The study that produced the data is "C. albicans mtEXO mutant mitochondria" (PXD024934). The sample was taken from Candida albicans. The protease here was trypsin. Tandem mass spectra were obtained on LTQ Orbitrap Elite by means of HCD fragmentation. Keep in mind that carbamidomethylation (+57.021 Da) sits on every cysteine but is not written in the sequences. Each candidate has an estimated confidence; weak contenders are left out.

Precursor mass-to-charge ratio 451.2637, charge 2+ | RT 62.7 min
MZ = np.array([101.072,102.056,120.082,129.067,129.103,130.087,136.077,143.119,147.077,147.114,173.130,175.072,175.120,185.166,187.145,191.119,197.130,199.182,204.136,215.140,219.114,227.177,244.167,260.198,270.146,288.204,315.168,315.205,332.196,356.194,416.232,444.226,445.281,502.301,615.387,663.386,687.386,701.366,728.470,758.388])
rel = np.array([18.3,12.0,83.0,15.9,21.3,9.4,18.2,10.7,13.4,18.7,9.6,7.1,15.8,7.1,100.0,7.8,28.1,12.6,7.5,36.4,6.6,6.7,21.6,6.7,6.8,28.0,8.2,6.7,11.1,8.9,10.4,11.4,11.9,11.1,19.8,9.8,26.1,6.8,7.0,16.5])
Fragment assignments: 147.114 (y1) | 244.167 (y2) | 315.205 (y3) | 687.386 (y7) | 215.140 (b2) | 129.103 (y1-H2O) | 130.087 (y1-NH3) | 197.130 (b2-H2O) | 187.145 (a2) | 191.119 (int FA-CO) | 219.114 (int FA) | 120.082 (immonium F)
Proposed sequence: TIGPFAAPK
Estimated confidence: very strong, 99%
PTMs: none
Calculated mass: 900.5069 Da
Explained intensity: 53%
Bonds covered: 4 of 8
From protein: Acetyl-coenzyme A synthetase 2 (ACS2, Q8NJN3)
Measured neutral mass: 900.513 Da